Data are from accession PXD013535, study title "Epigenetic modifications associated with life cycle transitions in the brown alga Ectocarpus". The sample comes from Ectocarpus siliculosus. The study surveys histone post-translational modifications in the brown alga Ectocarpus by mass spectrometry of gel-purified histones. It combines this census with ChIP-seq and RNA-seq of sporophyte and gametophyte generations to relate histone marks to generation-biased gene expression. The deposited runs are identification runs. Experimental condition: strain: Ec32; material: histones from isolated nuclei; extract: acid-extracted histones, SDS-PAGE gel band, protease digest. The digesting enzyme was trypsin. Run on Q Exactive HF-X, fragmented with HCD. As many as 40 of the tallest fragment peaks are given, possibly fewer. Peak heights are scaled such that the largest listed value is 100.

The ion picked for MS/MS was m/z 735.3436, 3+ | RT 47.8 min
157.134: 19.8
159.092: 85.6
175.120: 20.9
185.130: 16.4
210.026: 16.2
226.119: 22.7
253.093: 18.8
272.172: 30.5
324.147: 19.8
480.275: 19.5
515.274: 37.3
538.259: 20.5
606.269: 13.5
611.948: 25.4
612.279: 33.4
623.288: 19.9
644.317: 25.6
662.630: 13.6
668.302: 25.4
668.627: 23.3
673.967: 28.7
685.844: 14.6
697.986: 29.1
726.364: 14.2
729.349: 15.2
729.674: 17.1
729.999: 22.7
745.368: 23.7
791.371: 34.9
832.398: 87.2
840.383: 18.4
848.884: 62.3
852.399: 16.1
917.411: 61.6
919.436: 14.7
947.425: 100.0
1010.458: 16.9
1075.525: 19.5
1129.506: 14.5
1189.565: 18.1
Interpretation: LAWHDAGTYNKDSTEGWPR
Estimated confidence: almost certain
Runners-up: none found
Chemical formula: C98H138N28O31
Theoretical neutral mass: 2203.0083 Da
Mass error: +0.3 ppm
Explained intensity: 82%
Cleavages seen: 14 of 18
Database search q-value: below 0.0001
Protein: L-ascorbate peroxidase (APX, D7G168)
Residues: 119-137
Measured neutral mass: 2203.009 Da
Peak assignments: 157.13 (a2+), 159.09 (imm W), 175.12 (y1+), 185.13 (b2+), 253.09 (internal-HD), 272.17 (y2+), 324.15 (internal-WH), 515.27 (y4+), 538.26 (y9++), 611.95 (y16+++), 612.28 (y16+++ iso1), 623.29 (b5+), 644.32 (y5+), 668.30 (y11-NH3++), 673.97 (y17+++), 729.35 (prec-H2O+++), 729.67 (prec-NH3+++), 745.37 (y6+), 791.37 (y14++), 832.40 (y7+), 840.38 (y15-NH3++), 848.88 (y15++), 852.40 (b8+), 917.41 (y16++), 947.43 (y8+), 1010.46 (y17++), 1075.53 (y9+), 1129.51 (b10+), 1189.57 (y10+)